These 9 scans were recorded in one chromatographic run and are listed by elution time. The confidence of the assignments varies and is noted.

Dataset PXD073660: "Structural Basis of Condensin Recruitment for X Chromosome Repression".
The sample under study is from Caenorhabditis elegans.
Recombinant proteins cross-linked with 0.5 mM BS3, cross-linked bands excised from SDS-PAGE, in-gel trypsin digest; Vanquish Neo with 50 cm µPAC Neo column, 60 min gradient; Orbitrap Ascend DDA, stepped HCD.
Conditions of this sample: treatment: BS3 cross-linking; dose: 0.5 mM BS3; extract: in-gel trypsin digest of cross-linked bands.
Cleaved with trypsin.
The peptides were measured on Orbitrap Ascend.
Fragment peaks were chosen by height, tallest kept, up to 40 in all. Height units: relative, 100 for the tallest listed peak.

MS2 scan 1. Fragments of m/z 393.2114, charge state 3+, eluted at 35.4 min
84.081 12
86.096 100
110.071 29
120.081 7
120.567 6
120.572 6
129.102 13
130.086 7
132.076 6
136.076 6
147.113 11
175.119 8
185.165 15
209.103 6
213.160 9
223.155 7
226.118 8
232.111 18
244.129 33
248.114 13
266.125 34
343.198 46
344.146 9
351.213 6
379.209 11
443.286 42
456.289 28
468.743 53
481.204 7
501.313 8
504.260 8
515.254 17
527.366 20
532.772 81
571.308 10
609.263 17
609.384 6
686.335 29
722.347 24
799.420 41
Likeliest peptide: IGAHIDDIVN[Ammonia-loss]K
Estimated confidence: 75%
Interpreted peaks: 84.081 immonium K-NH3, 86.096 immonium L/I, 110.071 immonium H, 129.102 y_1-H2O, 130.086 y_1-NH3, 147.113 y_1, 185.165 internal-IV-CO, 209.103 internal-AH, 213.160 internal-IV, 226.118 y_2-H2O, 244.129 y_2, 266.125 internal-GAH, 343.198 y_3, 344.146 internal-IDD, 351.213 a_4, 379.209 b_4, 468.743 y_8^2, 481.204 internal-HIDD, 504.260 y_9^2, 532.772 y_10^2, 571.308 y_5, 686.335 y_6, 722.347 b_7, 799.420 y_7

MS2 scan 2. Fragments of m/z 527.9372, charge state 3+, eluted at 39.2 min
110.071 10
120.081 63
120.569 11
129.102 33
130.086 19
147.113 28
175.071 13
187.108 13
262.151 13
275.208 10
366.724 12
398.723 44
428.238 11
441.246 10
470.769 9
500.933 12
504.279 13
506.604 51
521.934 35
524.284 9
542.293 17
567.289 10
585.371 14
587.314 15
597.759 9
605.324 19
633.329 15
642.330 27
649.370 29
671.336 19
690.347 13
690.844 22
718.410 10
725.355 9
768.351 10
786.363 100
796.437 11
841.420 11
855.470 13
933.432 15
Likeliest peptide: [Acetyl]-ERITEDFNM[Oxidation]LKK
Estimated confidence: 80%
Interpreted peaks: 120.081 immonium F, 129.102 y_1-H2O, 130.086 y_1-NH3, 147.113 y_1, 275.208 y_2, 366.724 y_6-CH4SO^2, 398.723 y_6^2, 441.246 b_3, 506.604 parent-CH4SO^3, 521.934 parent-H2O^3, 524.284 b_4-H2O, 542.293 b_4, 585.371 y_5-CH4SO, 597.759 b_9^2, 649.370 y_5, 671.336 b_5, 768.351 b_6-H2O, 786.363 b_6, 796.437 y_6, 933.432 b_7

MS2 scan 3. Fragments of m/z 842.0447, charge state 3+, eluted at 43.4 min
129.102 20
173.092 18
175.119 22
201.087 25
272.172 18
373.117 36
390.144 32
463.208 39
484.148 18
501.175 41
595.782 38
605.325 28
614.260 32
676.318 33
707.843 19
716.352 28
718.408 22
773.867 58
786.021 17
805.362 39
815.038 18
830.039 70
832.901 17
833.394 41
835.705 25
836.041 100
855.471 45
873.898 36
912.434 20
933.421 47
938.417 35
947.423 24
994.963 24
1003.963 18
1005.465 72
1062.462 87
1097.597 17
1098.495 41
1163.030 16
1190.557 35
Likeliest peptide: QNM[Oxidation]QLEW[Dioxidation]DQLKEQENVC[Carbamidomethyl]QR
Estimated confidence: 90%
Molecular formula: C102H162N32O39S2
Precursor error: +0.2 ppm
Explained intensity: 60%
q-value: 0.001
Stretches of unproven order: Q1-M3, E6-W7, Q9-L10, N15-V16, C17-Q18
Interpreted peaks: 175.119 y_1, 373.117 b_3-NH3, 390.144 b_3, 463.208 y_3, 501.175 b_4-NH3, 595.782 y_9^2, 614.260 b_5-NH3, 676.318 y_5, 707.843 y_11-NH3^2, 716.352 y_11^2, 773.867 y_12^2, 805.362 y_6, 836.041 parent-H2O^3, 873.898 y_13-H2O^2, 933.421 y_7, 938.417 y_14-H2O^2, 947.423 y_14^2, 994.963 y_15-H2O^2, 1003.963 y_15^2, 1062.462 y_8, 1190.557 y_9

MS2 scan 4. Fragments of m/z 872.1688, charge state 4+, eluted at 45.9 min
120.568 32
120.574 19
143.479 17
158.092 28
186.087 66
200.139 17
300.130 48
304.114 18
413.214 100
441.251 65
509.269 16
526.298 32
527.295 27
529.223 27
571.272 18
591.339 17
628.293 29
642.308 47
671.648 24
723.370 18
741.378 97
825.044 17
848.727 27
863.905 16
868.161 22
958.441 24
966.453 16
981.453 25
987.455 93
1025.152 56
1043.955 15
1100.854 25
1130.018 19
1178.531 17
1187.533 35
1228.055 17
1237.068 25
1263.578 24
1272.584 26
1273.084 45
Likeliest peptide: NANLISTDIAVDNDVNM[Oxidation]EEDDKP[Oxidation]GPSRPATVR
Estimated confidence: 30%
Interpreted peaks: 158.092 a_2, 186.087 b_2, 300.130 b_3, 304.114 internal-STD, 413.214 b_4, 509.269 b_5-NH3, 526.298 b_5, 527.295 y_10^2, 591.339 y_11^2, 825.044 y_22^3, 848.727 y_23^3, 958.441 y_26^3, 987.455 y_27^3, 1025.152 y_28^3, 1100.854 y_30^3, 1130.018 y_20^2, 1178.531 y_21-H2O^2, 1187.533 y_21^2, 1228.055 y_22-H2O^2, 1237.068 y_22^2, 1263.578 y_23-H2O^2, 1272.584 y_23^2, 1273.084 y_23^2+i

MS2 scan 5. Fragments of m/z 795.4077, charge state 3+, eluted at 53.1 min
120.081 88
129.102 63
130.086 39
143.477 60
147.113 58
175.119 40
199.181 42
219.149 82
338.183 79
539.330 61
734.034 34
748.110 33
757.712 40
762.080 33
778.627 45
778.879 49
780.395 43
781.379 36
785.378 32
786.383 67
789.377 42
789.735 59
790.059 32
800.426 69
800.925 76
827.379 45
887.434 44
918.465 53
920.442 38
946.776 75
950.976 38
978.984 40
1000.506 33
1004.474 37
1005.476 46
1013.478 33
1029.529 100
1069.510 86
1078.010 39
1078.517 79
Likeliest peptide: IADKNAD[Carbamidomethyl]DRFFTSDVSVSLVK
Estimated confidence: 20%
Alternative assignments: [Carbamidomethyl]-IADKNADDRFFTSDVSVSLVK 10%; IADK[Carbamidomethyl]NADDRFFTSDVSVSLVK 5%
The peaks do not settle the modification site.
Interpreted peaks (first sequence): 120.081 immonium F, 129.102 y_1-H2O, 130.086 y_1-NH3, 147.113 y_1, 734.034 y_19^3, 757.712 y_20^3, 785.378 b_7, 789.735 parent-NH3^3, 800.426 y_14^2, 800.925 y_14^2+i, 827.379 b_14^2, 920.442 b_16^2, 978.984 y_17^2, 1004.474 b_18-H2O^2, 1013.478 b_18^2

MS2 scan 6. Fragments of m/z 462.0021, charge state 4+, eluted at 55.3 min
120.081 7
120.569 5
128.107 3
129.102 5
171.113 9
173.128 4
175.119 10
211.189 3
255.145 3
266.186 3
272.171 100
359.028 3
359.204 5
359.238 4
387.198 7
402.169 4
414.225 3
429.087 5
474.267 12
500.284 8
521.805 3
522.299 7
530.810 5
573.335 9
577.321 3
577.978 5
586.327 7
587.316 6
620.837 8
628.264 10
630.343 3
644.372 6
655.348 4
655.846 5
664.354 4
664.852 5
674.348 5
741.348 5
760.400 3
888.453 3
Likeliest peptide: [Acetyl]-LKEVDRIFQSSIDPR
Estimated confidence: 85%
Molecular formula: C81H133N23O26
Precursor error: +0.0 ppm
Explained intensity: 60%
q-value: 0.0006
Stretches of unproven order: L1-F8
Interpreted peaks: 120.081 immonium F, 128.107 a_1, 175.119 y_1, 255.145 y_2-NH3, 266.186 b_2-H2O, 272.171 y_2, 387.198 y_3, 500.284 y_4, 522.299 b_8^2, 577.321 b_9-H2O^2, 586.327 b_9^2, 587.316 y_5, 620.837 b_10-H2O^2, 664.354 b_11-H2O^2, 664.852 b_11-NH3^2, 674.348 y_6

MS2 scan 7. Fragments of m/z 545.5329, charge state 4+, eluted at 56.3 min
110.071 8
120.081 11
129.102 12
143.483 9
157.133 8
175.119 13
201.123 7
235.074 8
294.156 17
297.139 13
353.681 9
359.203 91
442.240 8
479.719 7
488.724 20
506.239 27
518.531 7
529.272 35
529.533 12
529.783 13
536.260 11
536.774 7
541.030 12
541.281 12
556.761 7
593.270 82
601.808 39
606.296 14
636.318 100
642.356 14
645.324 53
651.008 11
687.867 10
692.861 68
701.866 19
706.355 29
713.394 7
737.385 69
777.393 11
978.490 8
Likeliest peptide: [Carbamidomethyl]-VHINGC[Carbamidomethyl]HTLLSLALSM[Oxidation]PSR
Estimated confidence: 50%
Alternative assignments: VH[Carbamidomethyl]INGC[Carbamidomethyl]HTLLSLALSM[Oxidation]PSR 25%
The peaks do not settle the modification site.
Interpreted peaks (first sequence): 110.071 immonium H, 129.102 a_1, 175.119 y_1, 201.123 internal-LS, 235.074 internal-SM[Oxidation], 294.156 b_2, 297.139 y_5^2, 353.681 y_6^2, 359.203 y_3, 442.240 y_4-CH4SO, 479.719 b_8-H2O^2, 488.724 b_8^2, 506.239 y_4, 529.272 y_5-CH4SO, 529.533 parent-CH4SO^4, 529.783 parent-CH4SO^4+i, 536.260 b_9-H2O^2, 541.030 parent-H2O^4, 541.281 parent-NH3^4, 593.270 y_5, 601.808 b_10^2, 636.318 b_11-H2O^2, 642.356 y_6-CH4SO, 645.324 b_11^2, 692.861 b_12-H2O^2, 701.866 b_12^2, 706.355 y_6, 713.394 y_7-CH4SO, 737.385 b_13^2, 777.393 y_7

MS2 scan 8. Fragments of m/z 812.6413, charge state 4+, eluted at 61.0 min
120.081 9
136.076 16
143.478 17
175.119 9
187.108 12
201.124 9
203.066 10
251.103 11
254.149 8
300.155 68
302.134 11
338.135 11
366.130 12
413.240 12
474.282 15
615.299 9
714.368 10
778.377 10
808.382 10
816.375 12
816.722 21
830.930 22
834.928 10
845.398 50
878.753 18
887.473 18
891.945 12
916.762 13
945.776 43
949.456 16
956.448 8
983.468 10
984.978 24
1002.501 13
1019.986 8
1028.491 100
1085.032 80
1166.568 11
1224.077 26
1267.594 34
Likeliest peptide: ADLLSDVSN[Deamidated]YISADDTAHDLKDANIDWLR
Estimated confidence: 98%
Molecular formula: C140H215N37O52
Precursor error: +1.4 ppm
Explained intensity: 81%
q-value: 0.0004
Stretches of unproven order: A1-L3, D15-K21, A23-D26, W27-L28
Interpreted peaks: 136.076 immonium Y, 175.119 y_1, 187.108 internal-VS, 201.124 internal-LS, 203.066 internal-SD, 300.155 b_3, 302.134 internal-SDV, 366.130 internal-SN[Deamidated]Y, 413.240 b_4, 474.282 y_3, 615.299 b_6, 714.368 b_7, 808.382 parent-NH3^4, 845.398 y_22^3, 887.473 y_7, 891.945 y_15^2, 916.762 y_24^3, 945.776 y_25^3, 949.456 y_16^2, 983.468 y_26^3, 984.978 y_17^2, 1002.501 y_8, 1019.986 y_18-NH3^2, 1028.491 y_18^2, 1085.032 y_19^2, 1166.568 y_20^2, 1224.077 y_21^2, 1267.594 y_22^2

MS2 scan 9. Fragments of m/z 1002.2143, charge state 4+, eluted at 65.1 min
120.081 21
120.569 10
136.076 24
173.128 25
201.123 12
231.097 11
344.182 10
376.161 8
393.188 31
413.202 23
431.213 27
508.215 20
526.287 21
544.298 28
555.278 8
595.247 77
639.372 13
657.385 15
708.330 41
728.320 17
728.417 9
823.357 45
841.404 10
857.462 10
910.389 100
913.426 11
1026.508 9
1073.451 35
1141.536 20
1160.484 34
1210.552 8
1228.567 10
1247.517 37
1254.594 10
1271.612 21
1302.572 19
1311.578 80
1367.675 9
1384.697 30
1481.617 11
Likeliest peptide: SITEIIAEADNNIPSEQIDKDIDSFSSYSDISDW[Dioxidation]R
Estimated confidence: 90%
Molecular formula: C171H261N43O68
Precursor error: -0.2 ppm
Explained intensity: 90%
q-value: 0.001
Stretches of unproven order: S1-I2, T3-E4, A9-N12, P14-D23, S24-F25, W34-R35
Interpreted peaks: 120.081 immonium F, 136.076 immonium Y, 173.128 a_2, 201.123 b_2, 231.097 internal-TE, 344.182 internal-ITE, 376.161 y_2-NH3, 393.188 y_2, 413.202 b_4-H2O, 431.213 b_4, 508.215 y_3, 526.287 b_5-H2O, 544.298 b_5, 555.278 internal-PSEQI, 595.247 y_4, 639.372 b_6-H2O, 657.385 b_6, 708.330 y_5, 728.417 b_7, 823.357 y_6, 857.462 b_8, 910.389 y_7, 1073.451 y_8, 1160.484 y_9, 1247.517 y_10, 1254.594 b_12-NH3, 1271.612 b_12, 1302.572 y_22-H2O^2, 1311.578 y_22^2, 1367.675 b_13-NH3, 1384.697 b_13, 1481.617 y_12